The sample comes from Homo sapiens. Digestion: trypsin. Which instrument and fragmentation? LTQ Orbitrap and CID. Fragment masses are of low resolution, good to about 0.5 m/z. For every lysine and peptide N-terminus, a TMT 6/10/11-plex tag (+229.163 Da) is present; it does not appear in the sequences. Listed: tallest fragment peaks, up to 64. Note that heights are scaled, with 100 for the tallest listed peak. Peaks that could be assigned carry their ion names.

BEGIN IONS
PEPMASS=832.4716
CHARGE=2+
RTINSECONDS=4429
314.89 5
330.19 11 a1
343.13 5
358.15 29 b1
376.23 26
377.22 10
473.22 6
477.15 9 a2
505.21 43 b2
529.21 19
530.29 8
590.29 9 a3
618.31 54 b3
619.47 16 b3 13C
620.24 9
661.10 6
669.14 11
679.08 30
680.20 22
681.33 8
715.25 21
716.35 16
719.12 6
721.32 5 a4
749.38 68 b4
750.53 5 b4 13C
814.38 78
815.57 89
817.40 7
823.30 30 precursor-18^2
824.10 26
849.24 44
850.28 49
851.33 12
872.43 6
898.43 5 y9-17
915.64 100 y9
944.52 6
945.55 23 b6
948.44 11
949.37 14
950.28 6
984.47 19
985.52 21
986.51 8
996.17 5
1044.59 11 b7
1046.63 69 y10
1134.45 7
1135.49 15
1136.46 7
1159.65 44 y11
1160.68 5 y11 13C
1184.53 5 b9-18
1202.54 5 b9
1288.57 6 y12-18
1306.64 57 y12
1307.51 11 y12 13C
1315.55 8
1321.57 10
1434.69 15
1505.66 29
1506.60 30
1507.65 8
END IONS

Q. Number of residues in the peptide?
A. Residue count: 13.

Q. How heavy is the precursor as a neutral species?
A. Applying (m/z − 1.00728) × 2 yields 1662.929 Da.

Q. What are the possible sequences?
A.
* QFIMPVVSAISSR (0.99)